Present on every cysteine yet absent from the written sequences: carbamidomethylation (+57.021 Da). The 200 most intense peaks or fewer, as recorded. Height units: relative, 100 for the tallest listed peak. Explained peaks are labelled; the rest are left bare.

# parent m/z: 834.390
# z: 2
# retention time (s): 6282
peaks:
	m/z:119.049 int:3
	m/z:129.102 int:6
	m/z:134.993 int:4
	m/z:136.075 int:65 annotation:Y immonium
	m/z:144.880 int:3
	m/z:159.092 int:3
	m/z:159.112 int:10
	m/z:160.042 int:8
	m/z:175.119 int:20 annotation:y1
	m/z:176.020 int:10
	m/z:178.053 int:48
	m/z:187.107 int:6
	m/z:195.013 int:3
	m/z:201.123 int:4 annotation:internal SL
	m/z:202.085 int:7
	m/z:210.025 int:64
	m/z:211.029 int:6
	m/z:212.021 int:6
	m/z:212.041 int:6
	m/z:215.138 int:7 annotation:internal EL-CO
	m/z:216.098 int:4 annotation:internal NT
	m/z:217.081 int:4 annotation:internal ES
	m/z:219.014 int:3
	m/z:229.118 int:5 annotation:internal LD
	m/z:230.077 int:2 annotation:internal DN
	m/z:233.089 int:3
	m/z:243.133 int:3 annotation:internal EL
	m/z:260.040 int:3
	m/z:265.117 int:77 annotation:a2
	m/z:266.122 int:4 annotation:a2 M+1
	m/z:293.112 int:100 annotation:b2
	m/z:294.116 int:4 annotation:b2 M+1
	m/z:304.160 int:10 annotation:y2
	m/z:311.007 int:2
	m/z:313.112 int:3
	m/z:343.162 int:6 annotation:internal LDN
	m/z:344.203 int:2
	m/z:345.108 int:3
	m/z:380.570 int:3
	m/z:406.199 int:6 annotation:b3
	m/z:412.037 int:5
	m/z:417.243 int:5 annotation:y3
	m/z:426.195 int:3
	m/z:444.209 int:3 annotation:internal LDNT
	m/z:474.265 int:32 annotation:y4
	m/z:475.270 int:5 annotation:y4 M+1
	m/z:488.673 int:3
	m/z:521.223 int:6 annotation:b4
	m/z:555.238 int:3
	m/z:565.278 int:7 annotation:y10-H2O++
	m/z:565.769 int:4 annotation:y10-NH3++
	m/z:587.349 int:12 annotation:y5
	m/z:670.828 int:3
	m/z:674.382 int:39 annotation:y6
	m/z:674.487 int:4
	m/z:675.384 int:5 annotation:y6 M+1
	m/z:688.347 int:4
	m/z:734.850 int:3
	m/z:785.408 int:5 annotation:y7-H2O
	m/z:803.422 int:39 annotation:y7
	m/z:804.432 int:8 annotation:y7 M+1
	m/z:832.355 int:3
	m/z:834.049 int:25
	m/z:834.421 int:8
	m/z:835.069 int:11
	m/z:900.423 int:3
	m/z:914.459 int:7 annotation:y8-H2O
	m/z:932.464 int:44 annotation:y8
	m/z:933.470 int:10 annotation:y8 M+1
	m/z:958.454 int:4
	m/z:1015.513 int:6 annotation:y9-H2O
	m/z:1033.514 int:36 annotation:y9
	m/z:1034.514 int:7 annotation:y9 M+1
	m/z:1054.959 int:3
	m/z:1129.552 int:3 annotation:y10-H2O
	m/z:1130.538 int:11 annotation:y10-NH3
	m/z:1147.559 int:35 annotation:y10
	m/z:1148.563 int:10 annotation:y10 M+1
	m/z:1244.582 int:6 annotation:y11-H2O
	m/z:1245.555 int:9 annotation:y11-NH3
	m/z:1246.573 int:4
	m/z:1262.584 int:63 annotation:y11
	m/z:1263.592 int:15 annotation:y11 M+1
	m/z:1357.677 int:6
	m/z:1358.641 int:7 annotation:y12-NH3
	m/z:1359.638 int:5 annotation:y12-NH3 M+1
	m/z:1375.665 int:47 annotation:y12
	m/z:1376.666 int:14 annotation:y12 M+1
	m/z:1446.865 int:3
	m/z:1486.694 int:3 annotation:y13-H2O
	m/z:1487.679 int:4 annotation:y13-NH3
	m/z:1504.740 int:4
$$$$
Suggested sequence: YELDNTEESLGLER
Probability correct: 0.99
Explained intensity: 72%; Bonds covered: 12 of 13; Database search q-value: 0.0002; Observed mass: 1666.765 Da

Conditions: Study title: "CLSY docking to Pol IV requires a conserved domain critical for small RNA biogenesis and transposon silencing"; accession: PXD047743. The sample under study is from Arabidopsis thaliana. Flower tissue immunoprecipitation, methanol/ammonium acetate precipitation, reduction, alkylation, trypsin digestion; Easy-nanoLC-1000 coupled to Q-Exactive Plus, data-dependent acquisition, 160 min gradient. Cleaved with trypsin.